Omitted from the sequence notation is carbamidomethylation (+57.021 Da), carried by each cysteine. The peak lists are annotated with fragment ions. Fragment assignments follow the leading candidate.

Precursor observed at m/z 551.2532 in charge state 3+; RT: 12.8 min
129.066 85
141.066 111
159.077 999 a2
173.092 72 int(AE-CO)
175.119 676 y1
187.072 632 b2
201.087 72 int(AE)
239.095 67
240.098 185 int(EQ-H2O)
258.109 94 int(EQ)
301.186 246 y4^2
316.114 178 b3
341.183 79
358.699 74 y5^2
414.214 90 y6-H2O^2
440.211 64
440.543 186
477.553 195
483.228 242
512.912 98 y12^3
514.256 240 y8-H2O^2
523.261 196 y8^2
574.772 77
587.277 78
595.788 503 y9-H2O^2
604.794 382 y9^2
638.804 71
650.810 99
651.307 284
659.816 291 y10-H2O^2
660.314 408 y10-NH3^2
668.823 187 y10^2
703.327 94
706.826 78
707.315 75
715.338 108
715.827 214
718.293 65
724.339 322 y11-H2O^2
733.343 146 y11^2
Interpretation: DAEQYAEEDRNRR
Match probability: 0.99
Molecular formula: C65H102N24O27
Calculated mass: 1650.7346 Da
Precursor error: +1.9 ppm
Explained intensity: 73%
Cleavages seen: 8 of 12
Protein match: Chaperone protein DnaK (dnaK, Q0RBC4)
Residues the ladder does not order: A6-E8, R10-R12

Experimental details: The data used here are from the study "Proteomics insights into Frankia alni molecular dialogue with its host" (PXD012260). Sample source (organism): Frankia alni ACN14a. Proteins briefly run into SDS-PAGE, excised as a single band, trypsin-digested; peptides analysed by nanoLC-MS/MS on a Q Exactive HF. Sample details: strain: ACN14a. The proteins underwent trypsin digestion.